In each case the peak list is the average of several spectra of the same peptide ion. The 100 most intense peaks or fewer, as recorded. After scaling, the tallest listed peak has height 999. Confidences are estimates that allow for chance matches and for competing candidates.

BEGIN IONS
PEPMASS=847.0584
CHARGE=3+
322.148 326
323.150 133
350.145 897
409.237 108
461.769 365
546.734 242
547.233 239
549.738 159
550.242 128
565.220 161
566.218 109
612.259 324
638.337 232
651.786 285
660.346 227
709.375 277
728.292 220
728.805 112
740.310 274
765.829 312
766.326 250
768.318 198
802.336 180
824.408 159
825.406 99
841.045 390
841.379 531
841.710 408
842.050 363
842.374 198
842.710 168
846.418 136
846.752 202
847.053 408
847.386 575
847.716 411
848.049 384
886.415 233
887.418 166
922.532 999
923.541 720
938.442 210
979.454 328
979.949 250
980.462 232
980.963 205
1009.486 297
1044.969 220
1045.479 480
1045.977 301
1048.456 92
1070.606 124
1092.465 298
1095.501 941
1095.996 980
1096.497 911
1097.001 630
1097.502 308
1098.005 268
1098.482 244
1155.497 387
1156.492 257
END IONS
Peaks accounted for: 409.237 is y3; 638.337 is y5; 709.375 is y6; 824.408 is y7; 938.442 is y8; 1098.482 is y9; 549.738 is y9^2; 1155.497 is y10; 651.786 is y11^2; 765.829 is y13^2; 886.415 is y15^2; 979.454 is y16^2; 1044.969 is y17^2; 1095.501 is y18^2; 350.145 is b2; 768.318 is b5; 1009.486 is b7; 322.148 is a2; 740.310 is a5; 841.045 is precursor-H2O^3; 847.053 is precursor^3; 323.150 is a2 13C; 550.242 is y9^2 13C; 766.326 is y13^2 13C; 825.406 is y7 13C; 841.379 is precursor-H2O^3 13C; 841.710 is precursor-H2O^3 13C2; 842.050 is precursor-H2O^3 13C3; 847.386 is precursor^3 13C; 847.716 is precursor^3 13C2; 848.049 is precursor^3 13C3; 979.949 is y16^2 13C; 980.462 is y16^2 13C2; 980.963 is y16^2 13C3; 1045.479 is y17^2 13C; 1045.977 is y17^2 13C2; 1095.996 is y18^2 13C; 1096.497 is y18^2 13C2; 1097.001 is y18^2 13C3; 1156.492 is y10 13C
Top candidate: YWTMWKLPMFGC[+57.0215]NDATQVYK
ID confidence: very strong, 99%
Also possible: none in contention
Elemental formula: C118H167N27O30S3 | Intensity explained: 71% | Bond coverage: 13 of 19 | Organism: Zea mays | Stretches of unproven order: Y1-W2, K6-L7, P8-M9, T16-Q17, V18-K20

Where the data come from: organism=Zea mays. The fragmentation method was CID.